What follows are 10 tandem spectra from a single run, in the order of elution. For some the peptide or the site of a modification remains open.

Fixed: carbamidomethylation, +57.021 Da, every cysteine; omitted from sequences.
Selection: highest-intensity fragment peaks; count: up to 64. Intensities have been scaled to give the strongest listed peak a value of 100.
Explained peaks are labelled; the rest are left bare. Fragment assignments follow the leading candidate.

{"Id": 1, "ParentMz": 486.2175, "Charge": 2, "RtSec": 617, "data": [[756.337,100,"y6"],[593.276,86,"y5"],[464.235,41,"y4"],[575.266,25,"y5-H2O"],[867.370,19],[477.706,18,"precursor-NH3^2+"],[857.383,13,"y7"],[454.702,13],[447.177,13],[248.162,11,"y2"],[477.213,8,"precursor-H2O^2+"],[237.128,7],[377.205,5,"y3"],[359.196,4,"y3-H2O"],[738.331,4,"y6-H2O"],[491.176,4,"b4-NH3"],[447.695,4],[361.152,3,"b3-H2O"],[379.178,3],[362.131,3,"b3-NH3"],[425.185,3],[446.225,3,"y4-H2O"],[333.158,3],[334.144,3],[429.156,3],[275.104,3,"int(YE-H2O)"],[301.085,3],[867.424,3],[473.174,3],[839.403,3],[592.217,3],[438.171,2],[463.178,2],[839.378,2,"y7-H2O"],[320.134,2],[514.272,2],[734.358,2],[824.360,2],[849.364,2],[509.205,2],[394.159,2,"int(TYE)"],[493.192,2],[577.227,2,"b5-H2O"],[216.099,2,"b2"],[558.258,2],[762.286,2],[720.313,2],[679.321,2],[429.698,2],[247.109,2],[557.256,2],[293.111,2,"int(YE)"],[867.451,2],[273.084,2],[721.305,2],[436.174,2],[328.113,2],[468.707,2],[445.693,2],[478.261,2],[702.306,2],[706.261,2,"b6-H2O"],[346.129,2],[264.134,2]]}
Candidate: NTYESETK (99%)
Formula: C40H62N10O18
Monoisotopic mass: 970.4244 Da
Bond coverage: 6 of 7

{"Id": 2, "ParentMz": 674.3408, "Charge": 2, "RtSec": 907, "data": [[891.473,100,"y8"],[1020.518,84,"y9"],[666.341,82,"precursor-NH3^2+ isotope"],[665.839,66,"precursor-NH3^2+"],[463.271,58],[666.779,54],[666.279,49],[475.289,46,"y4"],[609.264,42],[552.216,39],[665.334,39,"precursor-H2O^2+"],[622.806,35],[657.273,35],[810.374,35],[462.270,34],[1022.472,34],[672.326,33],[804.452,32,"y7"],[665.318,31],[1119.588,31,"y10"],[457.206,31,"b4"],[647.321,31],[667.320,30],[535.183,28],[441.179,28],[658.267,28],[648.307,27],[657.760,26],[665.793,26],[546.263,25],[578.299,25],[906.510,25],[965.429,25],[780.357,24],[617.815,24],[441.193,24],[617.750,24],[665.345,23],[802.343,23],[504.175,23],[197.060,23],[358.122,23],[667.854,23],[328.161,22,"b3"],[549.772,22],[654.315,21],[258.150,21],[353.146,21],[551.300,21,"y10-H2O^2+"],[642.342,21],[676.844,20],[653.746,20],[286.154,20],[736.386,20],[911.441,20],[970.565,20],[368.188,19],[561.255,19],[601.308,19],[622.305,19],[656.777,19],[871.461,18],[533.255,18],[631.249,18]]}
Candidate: NNVESSLEEAKK (90%)
Formula: C55H94N16O23
Monoisotopic mass: 1346.6678 Da
Bond coverage: 5 of 11

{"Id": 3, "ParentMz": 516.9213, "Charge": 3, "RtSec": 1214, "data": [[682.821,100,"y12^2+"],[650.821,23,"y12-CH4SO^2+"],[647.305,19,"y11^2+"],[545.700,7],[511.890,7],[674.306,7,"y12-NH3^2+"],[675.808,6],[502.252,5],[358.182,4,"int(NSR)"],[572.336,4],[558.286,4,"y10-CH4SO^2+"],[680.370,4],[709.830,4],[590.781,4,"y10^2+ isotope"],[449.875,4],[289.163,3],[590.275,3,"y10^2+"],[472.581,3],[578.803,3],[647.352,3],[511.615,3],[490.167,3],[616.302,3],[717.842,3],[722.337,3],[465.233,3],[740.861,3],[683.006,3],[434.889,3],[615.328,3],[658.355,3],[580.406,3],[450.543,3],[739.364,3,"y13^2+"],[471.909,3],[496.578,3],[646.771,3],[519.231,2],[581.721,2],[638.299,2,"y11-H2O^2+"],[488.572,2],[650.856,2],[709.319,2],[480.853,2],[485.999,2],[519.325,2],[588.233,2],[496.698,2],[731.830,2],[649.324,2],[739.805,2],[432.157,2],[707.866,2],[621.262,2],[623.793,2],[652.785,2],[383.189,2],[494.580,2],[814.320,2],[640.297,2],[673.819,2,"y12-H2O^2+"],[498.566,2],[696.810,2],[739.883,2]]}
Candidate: ALANSRPDLM(+15.99)MTGR (50%) or ALANSRPDLMM(+15.99)TGR (35%)
These differ only in where the modification sits.

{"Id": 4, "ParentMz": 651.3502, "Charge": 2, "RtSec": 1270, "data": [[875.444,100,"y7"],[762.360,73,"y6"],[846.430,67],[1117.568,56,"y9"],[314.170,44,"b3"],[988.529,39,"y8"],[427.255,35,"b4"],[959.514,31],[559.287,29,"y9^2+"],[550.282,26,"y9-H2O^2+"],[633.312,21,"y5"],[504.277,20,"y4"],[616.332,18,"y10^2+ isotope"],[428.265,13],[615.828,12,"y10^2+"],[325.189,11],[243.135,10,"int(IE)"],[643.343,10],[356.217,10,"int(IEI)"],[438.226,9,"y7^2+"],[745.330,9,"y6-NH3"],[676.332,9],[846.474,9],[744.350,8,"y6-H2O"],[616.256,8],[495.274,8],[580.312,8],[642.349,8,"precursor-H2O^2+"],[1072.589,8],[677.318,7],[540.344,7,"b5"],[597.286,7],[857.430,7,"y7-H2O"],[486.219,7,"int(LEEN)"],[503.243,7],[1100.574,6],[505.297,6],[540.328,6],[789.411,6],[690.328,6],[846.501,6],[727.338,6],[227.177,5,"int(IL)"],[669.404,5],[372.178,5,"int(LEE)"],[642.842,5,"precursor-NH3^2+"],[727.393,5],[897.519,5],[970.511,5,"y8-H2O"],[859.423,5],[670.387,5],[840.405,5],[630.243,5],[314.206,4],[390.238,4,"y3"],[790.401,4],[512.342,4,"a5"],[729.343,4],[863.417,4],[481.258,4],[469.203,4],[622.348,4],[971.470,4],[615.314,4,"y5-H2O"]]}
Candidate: AIEILEENKDK (99%)
Formula: C56H96N14O21
Monoisotopic mass: 1300.6874 Da
Bond coverage: 8 of 10

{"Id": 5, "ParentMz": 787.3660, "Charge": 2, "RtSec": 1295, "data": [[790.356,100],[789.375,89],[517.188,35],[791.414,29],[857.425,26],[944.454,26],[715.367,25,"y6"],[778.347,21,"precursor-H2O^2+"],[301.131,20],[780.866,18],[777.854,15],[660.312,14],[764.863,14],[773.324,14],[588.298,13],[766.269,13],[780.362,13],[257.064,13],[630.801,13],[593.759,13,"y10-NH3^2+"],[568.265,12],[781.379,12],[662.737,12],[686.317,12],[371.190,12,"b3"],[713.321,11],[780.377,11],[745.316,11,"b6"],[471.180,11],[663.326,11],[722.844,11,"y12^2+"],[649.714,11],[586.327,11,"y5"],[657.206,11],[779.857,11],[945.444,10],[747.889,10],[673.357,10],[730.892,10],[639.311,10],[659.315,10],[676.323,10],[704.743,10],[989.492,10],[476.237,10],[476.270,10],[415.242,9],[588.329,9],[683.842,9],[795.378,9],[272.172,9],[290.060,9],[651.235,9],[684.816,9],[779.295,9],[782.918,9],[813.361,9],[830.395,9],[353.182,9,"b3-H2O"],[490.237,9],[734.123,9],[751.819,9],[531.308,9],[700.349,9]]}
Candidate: EQIDQMNEPISNR (90%)
Formula: C63H104N20O25S
Monoisotopic mass: 1572.7202 Da
Bond coverage: 5 of 12

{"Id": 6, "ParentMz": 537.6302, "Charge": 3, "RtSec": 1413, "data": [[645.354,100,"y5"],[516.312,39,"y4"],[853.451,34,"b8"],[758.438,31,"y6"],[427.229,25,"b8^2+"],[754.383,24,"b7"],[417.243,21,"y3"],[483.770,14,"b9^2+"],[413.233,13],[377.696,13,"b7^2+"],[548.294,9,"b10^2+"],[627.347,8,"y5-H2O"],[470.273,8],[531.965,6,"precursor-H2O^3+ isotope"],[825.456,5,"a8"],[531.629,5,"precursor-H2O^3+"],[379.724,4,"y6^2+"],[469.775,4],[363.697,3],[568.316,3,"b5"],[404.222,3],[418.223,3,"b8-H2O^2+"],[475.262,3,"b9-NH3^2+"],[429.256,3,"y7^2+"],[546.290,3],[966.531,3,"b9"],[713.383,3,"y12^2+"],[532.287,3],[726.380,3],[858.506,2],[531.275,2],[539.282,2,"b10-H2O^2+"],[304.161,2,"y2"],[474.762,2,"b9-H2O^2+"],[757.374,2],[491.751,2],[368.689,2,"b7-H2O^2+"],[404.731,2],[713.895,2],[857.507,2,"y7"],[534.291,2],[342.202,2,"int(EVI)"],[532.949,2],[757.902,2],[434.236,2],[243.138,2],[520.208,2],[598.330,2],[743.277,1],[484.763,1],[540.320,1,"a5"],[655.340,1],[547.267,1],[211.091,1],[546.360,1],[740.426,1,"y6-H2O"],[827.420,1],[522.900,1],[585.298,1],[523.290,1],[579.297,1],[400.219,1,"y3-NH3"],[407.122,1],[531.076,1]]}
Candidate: GKRPEGEVIEVLER (50%) or GKRPEGEVIEVIER (50%)
Leucine and isoleucine cannot be told apart here.

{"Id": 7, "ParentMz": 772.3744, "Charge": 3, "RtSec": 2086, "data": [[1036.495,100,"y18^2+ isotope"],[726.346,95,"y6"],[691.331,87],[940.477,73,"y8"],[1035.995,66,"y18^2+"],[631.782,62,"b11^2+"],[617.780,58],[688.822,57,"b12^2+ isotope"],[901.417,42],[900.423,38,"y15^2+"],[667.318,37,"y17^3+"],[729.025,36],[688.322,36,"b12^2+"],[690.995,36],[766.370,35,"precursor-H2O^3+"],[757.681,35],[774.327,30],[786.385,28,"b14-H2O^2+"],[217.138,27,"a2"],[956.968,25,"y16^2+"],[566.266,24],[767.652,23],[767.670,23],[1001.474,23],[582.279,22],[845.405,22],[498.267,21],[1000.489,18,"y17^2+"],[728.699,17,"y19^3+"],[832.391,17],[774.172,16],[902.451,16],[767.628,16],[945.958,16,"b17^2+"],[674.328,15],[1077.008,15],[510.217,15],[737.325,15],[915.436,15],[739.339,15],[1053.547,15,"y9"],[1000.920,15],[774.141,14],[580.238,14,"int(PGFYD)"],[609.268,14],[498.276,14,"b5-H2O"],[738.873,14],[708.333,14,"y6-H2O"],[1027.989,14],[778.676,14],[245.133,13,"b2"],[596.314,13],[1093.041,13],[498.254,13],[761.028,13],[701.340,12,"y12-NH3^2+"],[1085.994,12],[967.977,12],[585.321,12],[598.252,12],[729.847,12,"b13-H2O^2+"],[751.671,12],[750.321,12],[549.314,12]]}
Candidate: MIASLHDENNHITIPGFYDK (90%)
Formula: C103H155N27O32S
Monoisotopic mass: 2314.1052 Da
Bond coverage: 9 of 19

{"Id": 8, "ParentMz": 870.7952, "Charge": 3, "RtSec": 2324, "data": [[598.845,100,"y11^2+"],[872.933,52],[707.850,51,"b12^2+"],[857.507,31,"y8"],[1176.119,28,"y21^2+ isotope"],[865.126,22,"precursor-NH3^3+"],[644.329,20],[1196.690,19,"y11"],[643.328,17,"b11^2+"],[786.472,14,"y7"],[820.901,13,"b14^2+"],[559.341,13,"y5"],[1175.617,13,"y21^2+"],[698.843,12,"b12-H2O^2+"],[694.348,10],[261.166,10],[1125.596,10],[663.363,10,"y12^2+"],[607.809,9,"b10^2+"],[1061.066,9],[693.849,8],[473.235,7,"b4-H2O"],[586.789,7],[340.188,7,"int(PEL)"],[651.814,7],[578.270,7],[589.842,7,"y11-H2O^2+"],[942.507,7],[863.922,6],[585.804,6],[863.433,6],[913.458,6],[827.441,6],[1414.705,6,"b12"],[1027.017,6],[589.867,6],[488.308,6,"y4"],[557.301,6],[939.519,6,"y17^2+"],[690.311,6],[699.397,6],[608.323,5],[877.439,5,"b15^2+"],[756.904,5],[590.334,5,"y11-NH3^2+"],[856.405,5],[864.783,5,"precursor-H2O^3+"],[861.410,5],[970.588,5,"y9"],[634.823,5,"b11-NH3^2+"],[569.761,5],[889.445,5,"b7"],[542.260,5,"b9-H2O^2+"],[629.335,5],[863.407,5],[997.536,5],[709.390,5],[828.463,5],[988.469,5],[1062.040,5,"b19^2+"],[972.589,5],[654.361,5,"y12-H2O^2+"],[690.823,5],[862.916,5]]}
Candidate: IFTEQNRPDLAEPELAQVAVIEK (99%)
Formula: C116H188N30O38
Monoisotopic mass: 2609.3701 Da
Bond coverage: 11 of 22

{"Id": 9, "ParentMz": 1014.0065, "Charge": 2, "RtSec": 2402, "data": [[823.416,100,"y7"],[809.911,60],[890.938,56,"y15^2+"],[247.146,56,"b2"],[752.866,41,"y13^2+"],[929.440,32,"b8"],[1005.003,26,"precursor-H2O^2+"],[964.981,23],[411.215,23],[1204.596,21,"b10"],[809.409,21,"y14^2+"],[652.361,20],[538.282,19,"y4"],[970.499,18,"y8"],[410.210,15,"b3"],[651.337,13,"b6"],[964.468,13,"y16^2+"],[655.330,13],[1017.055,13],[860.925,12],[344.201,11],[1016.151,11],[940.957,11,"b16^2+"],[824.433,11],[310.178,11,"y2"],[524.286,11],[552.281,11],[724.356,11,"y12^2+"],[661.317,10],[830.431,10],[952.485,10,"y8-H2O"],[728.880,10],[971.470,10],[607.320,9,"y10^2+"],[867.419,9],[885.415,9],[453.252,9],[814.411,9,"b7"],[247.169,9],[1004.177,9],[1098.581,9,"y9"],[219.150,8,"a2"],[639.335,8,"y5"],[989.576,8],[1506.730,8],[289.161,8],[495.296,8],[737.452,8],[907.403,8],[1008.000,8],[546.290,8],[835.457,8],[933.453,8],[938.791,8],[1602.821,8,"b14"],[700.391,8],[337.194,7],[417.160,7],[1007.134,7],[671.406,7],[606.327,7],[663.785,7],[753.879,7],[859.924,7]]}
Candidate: VFYLGAYDKFPSTLDYK (99%)
Formula: C99H139N19O27
Monoisotopic mass: 2026.0088 Da
Bond coverage: 15 of 16

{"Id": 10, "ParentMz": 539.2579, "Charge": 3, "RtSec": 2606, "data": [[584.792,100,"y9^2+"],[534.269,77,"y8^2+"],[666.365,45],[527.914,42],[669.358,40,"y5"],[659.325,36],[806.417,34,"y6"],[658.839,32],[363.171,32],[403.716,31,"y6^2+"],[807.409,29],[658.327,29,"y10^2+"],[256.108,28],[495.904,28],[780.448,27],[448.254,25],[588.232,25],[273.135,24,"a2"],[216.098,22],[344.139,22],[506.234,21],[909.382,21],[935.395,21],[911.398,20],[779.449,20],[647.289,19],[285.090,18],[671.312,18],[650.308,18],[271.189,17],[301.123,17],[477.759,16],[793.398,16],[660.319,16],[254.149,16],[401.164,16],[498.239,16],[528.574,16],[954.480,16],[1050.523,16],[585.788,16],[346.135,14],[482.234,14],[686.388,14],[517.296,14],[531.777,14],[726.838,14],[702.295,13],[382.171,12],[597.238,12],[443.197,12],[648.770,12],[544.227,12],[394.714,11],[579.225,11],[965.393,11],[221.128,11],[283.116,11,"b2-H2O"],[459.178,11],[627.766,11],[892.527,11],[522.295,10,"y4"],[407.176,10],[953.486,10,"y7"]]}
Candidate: NWFTNFHFDFIK (99%)
Formula: C81H102N18O18
Monoisotopic mass: 1614.7619 Da
Bond coverage: 7 of 11

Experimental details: Source organism: Flavobacterium sp. F52. Experimental condition: strain: DSM2064 (UW101); material: whole cells; medium: minimal A medium with xyloglucan. Protein digestion was performed with trypsin. The spectra were recorded on Orbitrap Fusion.